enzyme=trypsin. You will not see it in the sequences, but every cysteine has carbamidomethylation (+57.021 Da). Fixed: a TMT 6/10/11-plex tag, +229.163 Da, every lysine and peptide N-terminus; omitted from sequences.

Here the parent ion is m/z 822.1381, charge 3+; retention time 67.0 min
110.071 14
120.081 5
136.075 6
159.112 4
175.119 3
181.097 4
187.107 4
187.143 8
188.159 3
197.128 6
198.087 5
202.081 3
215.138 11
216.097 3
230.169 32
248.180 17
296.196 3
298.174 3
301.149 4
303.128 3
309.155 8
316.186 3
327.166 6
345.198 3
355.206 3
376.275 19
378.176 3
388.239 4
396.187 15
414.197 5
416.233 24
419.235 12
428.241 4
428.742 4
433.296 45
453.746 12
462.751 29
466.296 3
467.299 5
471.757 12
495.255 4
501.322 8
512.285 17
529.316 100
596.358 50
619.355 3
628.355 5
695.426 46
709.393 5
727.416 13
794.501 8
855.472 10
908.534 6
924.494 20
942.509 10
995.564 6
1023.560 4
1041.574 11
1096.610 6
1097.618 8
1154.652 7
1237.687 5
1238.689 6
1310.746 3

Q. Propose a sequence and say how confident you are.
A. DAIPTQSVLTITSNVVYGK 0.99

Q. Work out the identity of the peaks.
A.
376.275,y1
433.296,y2
596.358,y3
695.426,y4
794.501,y5
908.534,y6
995.564,y7
1096.610,y8
1310.746,y10
345.198,b1
416.233,b2
529.316,b3
727.416,b5
855.472,b6
942.509,b7
1041.574,b8
1154.652,b9
924.494,b7-H2O
1023.560,b8-H2O
1237.687,b10-H2O
1238.689,b10-NH3
388.239,a2
501.322,a3
159.112,SV-CO internal
187.107,SV internal
187.143,LT-CO internal
197.128,LT-H2O internal
198.087,QS-H2O internal
202.081,SN internal
215.138,LT internal
216.097,QS internal
298.174,TIT-H2O internal
301.149,SNV internal
303.128,TSN internal
309.155,PTQ-H2O internal
316.186,TIT internal
327.166,PTQ internal
414.197,PTQS internal
136.075,Imm-Y
230.169,tag ion
1097.618,y8 isotope